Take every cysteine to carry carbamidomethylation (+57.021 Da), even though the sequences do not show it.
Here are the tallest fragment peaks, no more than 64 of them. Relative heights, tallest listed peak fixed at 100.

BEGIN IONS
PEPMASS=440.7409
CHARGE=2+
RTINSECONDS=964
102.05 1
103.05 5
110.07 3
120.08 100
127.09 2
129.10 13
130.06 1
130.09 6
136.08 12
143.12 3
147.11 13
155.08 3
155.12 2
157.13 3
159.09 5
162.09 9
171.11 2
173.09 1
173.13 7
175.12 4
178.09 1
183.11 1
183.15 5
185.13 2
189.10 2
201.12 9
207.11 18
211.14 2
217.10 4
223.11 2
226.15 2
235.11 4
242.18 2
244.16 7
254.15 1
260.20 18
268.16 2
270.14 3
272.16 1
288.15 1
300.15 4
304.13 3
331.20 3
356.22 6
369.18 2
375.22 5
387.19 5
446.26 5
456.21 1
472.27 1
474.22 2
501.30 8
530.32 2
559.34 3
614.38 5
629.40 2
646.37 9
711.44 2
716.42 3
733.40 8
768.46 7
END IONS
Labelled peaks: 147.11 [y1], 260.20 [y2], 375.22 [y3], 446.26 [y4], 559.34 [y5], 646.37 [y6], 733.40 [y7], 235.11 [b2], 129.10 [y1-H2O], 130.09 [y1-NH3], 242.18 [y2-H2O], 217.10 [b2-H2O], 304.13 [b3-H2O], 207.11 [a2], 157.13 [internal LA-CO], 173.13 [internal SL-CO], 183.11 [internal SL-H2O], 185.13 [internal LA], 201.12 [internal SL], 254.15 [internal SLA-H2O], 270.14 [internal SSL-H2O], 272.16 [internal SLA], 288.15 [internal SSL], 300.15 [internal LAD], 387.19 [internal SLAD], 120.08 [Imm-F]
Peptide call: FSSLADLK (confident)
Modified residues: none | Molecular formula: C40H65N9O13 | Share of listed intensity explained: 67% | Observed mass: 879.467 Da

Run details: Cleaved with trypsin. Spectra were acquired by HCD fragmentation; the instrument was Q Exactive HF.